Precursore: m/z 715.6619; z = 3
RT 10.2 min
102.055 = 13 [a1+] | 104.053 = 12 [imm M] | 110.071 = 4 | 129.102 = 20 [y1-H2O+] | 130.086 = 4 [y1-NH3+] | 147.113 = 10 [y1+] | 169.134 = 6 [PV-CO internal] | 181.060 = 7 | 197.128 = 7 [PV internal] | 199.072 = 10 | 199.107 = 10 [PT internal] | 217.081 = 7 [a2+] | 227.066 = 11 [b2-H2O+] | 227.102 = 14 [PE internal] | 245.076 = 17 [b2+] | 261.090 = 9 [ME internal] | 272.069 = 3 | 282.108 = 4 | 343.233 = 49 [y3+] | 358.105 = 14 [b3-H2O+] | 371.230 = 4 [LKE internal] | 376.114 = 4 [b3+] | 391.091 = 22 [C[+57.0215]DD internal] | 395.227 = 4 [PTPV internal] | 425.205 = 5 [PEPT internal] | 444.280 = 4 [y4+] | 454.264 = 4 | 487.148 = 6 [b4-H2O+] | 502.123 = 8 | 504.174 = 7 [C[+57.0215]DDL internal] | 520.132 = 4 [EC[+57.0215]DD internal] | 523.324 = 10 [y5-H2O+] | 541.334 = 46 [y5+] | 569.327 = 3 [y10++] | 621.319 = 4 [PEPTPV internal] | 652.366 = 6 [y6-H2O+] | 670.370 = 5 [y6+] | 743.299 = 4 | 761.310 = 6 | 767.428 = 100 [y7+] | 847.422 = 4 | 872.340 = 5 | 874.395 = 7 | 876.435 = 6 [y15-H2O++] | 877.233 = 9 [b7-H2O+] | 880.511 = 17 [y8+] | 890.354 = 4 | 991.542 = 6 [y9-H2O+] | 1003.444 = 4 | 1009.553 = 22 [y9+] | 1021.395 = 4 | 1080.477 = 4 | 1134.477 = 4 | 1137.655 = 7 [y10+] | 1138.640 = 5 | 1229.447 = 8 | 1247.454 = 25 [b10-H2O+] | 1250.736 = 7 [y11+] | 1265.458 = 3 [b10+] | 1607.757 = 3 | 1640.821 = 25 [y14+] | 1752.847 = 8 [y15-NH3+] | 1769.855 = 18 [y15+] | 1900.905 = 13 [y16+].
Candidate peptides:
- EDMEC[+57.0215]DDLKELPEPTPVK 99%
Modified residues: carbamidomethylation on C5
Formula: C90H145N21O35S2
Calculated mass: 2143.9653 Da
Precursor mass error: -0.7 ppm
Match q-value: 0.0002
Measured neutral mass: 2143.964 Da
Residues the ladder does not order: E1-D2, C5-D7, P16-V17

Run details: Proteolysis: trypsin. The instrument used was Orbitrap Fusion Lumos.